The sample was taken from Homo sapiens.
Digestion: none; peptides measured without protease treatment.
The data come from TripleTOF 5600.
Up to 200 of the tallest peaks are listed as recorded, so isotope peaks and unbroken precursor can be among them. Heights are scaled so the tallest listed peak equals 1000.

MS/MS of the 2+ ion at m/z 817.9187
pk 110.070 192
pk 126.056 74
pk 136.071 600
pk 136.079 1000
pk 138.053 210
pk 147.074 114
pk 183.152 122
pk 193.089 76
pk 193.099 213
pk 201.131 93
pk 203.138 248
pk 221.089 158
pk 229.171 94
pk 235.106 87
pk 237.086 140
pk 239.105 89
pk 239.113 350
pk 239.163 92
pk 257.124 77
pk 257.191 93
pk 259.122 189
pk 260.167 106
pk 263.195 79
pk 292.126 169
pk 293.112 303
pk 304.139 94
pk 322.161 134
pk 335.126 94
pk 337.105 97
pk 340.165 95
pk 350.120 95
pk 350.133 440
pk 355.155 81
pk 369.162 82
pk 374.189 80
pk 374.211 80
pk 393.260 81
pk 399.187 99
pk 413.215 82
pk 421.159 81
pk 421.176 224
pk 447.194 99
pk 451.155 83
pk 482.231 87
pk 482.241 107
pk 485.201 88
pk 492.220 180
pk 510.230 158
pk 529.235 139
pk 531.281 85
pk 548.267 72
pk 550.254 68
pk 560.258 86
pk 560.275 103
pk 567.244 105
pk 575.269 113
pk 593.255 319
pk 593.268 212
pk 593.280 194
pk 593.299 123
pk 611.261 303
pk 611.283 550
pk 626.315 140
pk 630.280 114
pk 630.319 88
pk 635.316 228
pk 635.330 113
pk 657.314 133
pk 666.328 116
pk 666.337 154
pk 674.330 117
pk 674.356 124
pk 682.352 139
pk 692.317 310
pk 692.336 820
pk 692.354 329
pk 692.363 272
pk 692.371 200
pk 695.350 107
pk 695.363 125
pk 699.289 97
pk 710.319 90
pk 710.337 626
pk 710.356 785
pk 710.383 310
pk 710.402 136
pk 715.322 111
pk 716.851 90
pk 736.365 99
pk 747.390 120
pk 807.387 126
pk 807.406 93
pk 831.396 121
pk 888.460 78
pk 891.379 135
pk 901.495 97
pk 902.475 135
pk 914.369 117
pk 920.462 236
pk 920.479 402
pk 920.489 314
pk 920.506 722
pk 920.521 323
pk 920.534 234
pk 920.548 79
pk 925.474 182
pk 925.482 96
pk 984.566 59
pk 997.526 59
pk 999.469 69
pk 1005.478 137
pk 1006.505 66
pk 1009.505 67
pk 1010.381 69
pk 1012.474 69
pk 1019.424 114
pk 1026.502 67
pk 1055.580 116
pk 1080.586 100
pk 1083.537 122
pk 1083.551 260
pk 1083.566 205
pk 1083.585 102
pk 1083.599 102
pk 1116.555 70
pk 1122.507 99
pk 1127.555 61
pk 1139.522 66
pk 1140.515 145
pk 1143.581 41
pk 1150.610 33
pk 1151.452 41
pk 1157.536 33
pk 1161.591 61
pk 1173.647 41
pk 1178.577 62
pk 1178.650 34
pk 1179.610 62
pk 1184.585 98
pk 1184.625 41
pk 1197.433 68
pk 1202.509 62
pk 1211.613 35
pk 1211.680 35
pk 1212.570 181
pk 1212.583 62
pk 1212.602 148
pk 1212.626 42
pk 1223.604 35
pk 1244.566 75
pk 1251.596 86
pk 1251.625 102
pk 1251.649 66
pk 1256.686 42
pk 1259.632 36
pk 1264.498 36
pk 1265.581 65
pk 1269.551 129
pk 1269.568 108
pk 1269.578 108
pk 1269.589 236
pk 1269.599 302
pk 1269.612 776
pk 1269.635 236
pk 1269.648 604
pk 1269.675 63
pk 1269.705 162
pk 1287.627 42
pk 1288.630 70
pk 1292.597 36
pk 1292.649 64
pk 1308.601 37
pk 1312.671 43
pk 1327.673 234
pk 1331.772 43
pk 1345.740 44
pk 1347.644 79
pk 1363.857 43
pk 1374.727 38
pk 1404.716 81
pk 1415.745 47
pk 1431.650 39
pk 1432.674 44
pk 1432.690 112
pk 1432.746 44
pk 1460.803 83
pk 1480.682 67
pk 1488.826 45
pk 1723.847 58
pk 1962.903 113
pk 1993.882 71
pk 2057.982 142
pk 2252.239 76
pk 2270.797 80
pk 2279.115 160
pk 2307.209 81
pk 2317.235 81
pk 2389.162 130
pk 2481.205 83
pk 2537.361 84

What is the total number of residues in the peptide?
Residue count: 15.

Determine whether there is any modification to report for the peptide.
The answer is no.

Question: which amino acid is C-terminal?
L/I = leucine or isoleucine.

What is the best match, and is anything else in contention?
1. DGVTHTVPIYEGYAL - very strong

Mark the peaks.
y2 203.14; y6 715.32; y8 925.47; y12(2+) 682.35; b5 510.23; b6 611.28; b7 710.36; b8 807.39; b9 920.48; b10 1083.55; b11 1212.60; b12 1269.61; b12(2+) 635.32; b13 1432.69; b13(2+) 716.85; y9-H2O 1006.51; b4-H2O 355.16; b5-H2O 492.22; b6-H2O 593.27; b7-H2O 692.34; b9-H2O 902.48; b12-H2O 1251.63; b12-H2O(2+) 626.32; a5 482.24; a11 1184.59; GYA internal 292.13; THT internal 340.17; YEG internal 350.13; PIY internal 374.21; EGYA internal 421.18; PIYEG internal 560.28; imm(H) 110.07; imm(Y) 136.08

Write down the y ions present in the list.
y2, y6, y8 and y12.

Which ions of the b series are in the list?
b5, b6, b7, b8, b9, b10, b11, b12 and b13.